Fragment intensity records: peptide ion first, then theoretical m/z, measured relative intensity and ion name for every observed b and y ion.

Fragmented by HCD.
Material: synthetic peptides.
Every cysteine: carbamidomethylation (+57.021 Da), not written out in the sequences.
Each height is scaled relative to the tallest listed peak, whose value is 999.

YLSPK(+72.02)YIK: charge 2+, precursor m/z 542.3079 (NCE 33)
147.113	259 [y1]
260.197	38 [y2]
277.155	297 [b2]
360.718	129 [y5(2+)]
364.187	69 [b3]
404.234	60 [y6(2+)]
423.260	170 [y3]
461.239	173 [b4]
623.376	130 [y4]
661.356	116 [b5]
720.429	460 [y5]
807.461	999 [y6]
920.545	155 [y7]

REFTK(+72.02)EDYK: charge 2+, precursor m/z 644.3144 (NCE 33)
147.113	218 [y1]
286.151	16 [b2]
310.176	515 [y2]
367.695	11 [b5(2+)]
425.203	50 [y3]
432.217	10 [b6(2+)]
433.219	26 [b3]
489.730	11 [b7(2+)]
534.267	51 [b4]
554.246	17 [y4]
734.383	93 [b5]
754.362	13 [y5]
855.409	10 [y6]
863.426	117 [b6]
978.453	999 [b7]
1002.478	11 [y7]
1131.520	16 [y8]
1141.516	129 [b8]

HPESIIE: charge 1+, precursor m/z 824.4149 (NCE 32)
235.119	999 [b2]
261.145	83 [y2]
364.162	104 [b3]
451.194	83 [b4]
564.278	125 [b5]
677.362	135 [b6]
687.356	260 [y6]

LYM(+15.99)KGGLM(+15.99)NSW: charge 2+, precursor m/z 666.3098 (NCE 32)
205.097	999 [y1]
277.155	549 [b2]
292.129	789 [y2]
406.172	90 [y3]
424.190	260 [b3]
463.727	120 [b8(2+)]
520.749	120 [b9(2+)]
552.285	60 [b4]
564.265	180 [b10(2+)]
609.307	100 [b5]
609.768	80 [y10(2+)]
666.328	559 [b6]
779.412	220 [b7]
908.429	310 [y8]
926.447	210 [b8]
1040.490	130 [b9]
1055.465	260 [y9]
1127.522	110 [b10]
1218.528	90 [y10]

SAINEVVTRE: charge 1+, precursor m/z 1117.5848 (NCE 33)
159.076	41 [b2]
272.160	163 [b3]
304.162	122 [y2]
386.203	245 [b4]
405.209	184 [y3]
504.278	163 [y4]
515.246	999 [b5]
603.346	754 [y5]
614.314	489 [b6]
713.383	143 [b7]
732.389	122 [y6]
814.430	41 [b8]
846.432	61 [y7]
959.516	61 [y8]
970.532	387 [b9]
1030.553	20 [y9]

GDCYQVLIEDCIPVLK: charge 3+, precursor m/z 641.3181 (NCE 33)
147.113	517 [y1]
173.056	150 [b2]
260.197	228 [y2]
333.086	150 [b3]
456.318	999 [y4]
496.150	88 [b4]
569.402	99 [y5]
624.208	143 [b5]
723.277	281 [b6]
729.433	145 [y6]
836.361	81 [b7]
844.460	260 [y7]
973.502	371 [y8]
1086.586	173 [y9]

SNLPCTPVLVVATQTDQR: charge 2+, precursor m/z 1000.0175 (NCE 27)
175.119	30 [y1]
202.082	490 [b2]
303.178	210 [y2]
315.166	150 [b3]
412.219	30 [b4]
418.204	30 [y3]
519.252	50 [y4]
647.311	80 [y5]
663.872	40 [y12(2+)]
673.297	150 [b6]
714.396	30 [y13(2+)]
748.358	160 [y6]
819.396	340 [y7]
842.938	899 [y15(2+)]
869.419	40 [b8]
899.480	160 [y16(2+)]
918.464	390 [y8]
982.503	60 [b9]
1017.532	280 [y9]
1081.571	70 [b10]
1130.616	240 [y10]
1229.685	50 [y11]
1326.738	999 [y12]
1427.785	190 [y13]
1587.816	100 [y14]
1684.869	260 [y15]